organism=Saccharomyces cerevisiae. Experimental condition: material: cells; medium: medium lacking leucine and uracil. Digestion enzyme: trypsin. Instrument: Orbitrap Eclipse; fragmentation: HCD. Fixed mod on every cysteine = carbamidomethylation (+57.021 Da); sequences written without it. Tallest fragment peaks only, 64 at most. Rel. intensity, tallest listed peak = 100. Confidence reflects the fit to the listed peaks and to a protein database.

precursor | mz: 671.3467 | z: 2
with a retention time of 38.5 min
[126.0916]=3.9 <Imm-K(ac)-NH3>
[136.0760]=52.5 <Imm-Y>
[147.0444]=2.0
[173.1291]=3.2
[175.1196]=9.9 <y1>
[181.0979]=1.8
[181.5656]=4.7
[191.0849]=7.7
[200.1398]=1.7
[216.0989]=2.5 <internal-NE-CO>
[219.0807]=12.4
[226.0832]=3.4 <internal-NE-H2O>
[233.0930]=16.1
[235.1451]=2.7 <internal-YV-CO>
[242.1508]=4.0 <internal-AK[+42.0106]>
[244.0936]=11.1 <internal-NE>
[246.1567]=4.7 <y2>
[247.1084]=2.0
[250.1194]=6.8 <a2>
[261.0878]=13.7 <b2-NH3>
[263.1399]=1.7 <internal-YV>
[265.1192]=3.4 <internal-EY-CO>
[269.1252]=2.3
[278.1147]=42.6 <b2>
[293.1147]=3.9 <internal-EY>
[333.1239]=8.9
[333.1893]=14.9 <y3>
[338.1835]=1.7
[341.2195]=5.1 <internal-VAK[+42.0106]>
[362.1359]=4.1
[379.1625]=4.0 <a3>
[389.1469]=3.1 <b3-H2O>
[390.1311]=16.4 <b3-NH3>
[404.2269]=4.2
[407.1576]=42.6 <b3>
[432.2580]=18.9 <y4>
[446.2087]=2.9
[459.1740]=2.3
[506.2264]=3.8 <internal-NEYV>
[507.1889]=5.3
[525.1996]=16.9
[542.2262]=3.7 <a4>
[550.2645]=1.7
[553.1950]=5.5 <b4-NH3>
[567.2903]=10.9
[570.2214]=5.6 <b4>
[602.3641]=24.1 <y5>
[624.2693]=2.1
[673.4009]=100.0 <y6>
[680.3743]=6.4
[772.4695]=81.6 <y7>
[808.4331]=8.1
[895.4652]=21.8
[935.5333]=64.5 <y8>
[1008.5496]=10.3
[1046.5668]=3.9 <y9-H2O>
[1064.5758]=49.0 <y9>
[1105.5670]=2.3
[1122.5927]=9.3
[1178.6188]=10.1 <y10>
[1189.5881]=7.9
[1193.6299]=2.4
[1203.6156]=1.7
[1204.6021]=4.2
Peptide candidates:
* YNEYVAK[+42.0106]VSAR - 99%
Formula: C60H92N16O19 | Precursor mass error: +4.8 ppm | Intensity explained: 77% | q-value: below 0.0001 | Taxon: Saccharomyces cerevisiae